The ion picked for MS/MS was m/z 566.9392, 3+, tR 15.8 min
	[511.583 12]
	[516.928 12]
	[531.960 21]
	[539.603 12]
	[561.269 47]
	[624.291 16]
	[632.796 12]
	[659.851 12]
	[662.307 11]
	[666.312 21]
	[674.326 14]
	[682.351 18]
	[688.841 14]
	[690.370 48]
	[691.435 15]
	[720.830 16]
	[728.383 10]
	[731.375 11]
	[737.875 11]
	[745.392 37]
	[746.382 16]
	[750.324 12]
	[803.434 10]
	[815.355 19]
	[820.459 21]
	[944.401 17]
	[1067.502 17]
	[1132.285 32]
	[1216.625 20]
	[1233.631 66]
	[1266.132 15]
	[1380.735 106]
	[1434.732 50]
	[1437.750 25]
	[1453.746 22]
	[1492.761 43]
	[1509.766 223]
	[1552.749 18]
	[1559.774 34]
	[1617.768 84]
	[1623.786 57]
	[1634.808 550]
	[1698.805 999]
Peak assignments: 691.435: y6, 820.459: y7 +E, 1233.631: y10 +RQE, 1380.735: y11 +F, 1509.766: y12 +E, 750.324: b5, 1552.749: b11, 1623.786: b12 +A, 803.434: y7-NH3, 1216.625: y10-NH3, 682.351: y11-NH3(2+), 1492.761: y12-NH3, 746.382: y12-H2O(2+), 815.355: b6-CH4SO, 944.401: b7-CH4SO, 1559.774: b12-CH4SO, 561.269: prec-NH3(3+), 1698.805: prec
Putative IDs:
1) [Acetyl]-M[Oxidation]EFRQEEFRKLAG, probability 99%
Modifications: acetylation on the N-terminus and oxidation on M1; Calculated mass: 1697.8195 Da; Intensity explained: 62%; Bonds covered: 8 of 12; Protein: Vesicular glutamate transporter 1 (Slc17a7, Q62634); Position in protein: 1-13; Taxon: Rattus norvegicus

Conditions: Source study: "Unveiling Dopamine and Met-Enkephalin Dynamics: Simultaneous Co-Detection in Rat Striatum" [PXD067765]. organism=Rattus norvegicus. Recorded for this sample: material: striatal slice releasate; extract: C18 microbead capture. Protease: none. Acquisition instrument: timsTOF Pro 2.